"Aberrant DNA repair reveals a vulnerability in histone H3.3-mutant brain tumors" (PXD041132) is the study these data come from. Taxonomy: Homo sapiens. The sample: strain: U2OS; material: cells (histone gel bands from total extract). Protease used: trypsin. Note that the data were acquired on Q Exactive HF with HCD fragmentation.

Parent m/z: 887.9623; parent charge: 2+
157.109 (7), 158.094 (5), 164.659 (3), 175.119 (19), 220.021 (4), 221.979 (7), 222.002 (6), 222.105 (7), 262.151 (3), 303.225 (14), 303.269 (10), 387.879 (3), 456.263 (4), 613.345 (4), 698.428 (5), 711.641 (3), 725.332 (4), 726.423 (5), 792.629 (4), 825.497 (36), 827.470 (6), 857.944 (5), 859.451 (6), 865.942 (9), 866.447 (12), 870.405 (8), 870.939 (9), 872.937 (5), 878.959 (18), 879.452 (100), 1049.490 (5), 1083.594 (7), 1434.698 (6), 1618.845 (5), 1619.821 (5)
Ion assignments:
175.119,y1
262.151,y2
1049.490,y9
1434.698,y13
1618.845,y14
613.345,b5
726.423,b6
827.470,b7
1083.594,b9
157.109,y1-H2O
158.094,y1-NH3
698.428,a6
878.959,parent-H2O^2+
879.452,parent-NH3^2+
Proposed sequence: RK[Propionyl]GSQITQQSTNQSR, 0.90
Precursor mass error: +1.1 ppm
Matched intensity: 54%
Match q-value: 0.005
Protein's organism: Homo sapiens
Neutral mass: 1773.910 Da